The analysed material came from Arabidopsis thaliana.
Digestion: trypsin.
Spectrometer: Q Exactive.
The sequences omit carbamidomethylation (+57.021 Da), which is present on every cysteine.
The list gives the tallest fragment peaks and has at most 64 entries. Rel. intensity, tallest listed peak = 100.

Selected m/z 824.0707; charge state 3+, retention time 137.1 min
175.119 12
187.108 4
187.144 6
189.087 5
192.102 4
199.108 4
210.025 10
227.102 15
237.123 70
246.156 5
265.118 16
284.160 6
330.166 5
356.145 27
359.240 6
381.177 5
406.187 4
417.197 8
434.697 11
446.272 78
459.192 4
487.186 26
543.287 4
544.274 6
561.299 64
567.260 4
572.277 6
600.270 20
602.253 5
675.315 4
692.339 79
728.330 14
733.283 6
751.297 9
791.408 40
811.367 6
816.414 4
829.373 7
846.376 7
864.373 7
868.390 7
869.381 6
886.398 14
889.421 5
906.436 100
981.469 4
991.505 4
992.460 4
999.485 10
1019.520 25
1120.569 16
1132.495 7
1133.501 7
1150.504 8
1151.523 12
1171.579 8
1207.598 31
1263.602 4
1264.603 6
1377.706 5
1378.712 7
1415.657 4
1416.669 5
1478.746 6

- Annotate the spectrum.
  175.12 [y1 +R] | 246.16 [y2 +A] | 359.24 [y3 +I] | 446.27 [y4 +S] | 561.30 [y5 +N[Deamidated]] | 692.34 [y6 +M] | 791.41 [y7 +V] | 906.44 [y8 +D] | 1019.52 [y9 +I] | 1120.57 [y10 +T] | 1207.60 [y11 +S] | 1377.71 [y13 +GI] | 1478.75 [y14 +T] | 265.12 [b2 +TY] | 751.30 [b6] | 864.37 [b7 +I] | 1150.50 [b10 +QTG] | 1263.60 [b11 +I] | 543.29 [y5-H2O] | 544.27 [y5-NH3] | 675.32 [y6-NH3] | 733.28 [b6-H2O] | 846.38 [b7-H2O] | 1132.50 [b10-H2O] | 237.12 [a2] | 189.09 [int(ST)] | 199.11 [int(PE-CO)] | 227.10 [int(PE)] | 330.17 [int(TID)] | 356.15 [int(PEE)] | 417.20 [int(STID)] | 487.19 [int(PEEM)] | 600.27 [int(PEEMI)] | 728.33 [int(PEEMIQ)] | 1133.50 [b10-H2O iso1] | 1264.60 [b11 iso1] | 1378.71 [y13 iso1]

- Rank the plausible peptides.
  TYPEEMIQTGISTIDVMN[Deamidated]SIAR
Certainty: 99%

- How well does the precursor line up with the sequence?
  By calculation the m/z is 824.0662, which means an error of +5.5 ppm.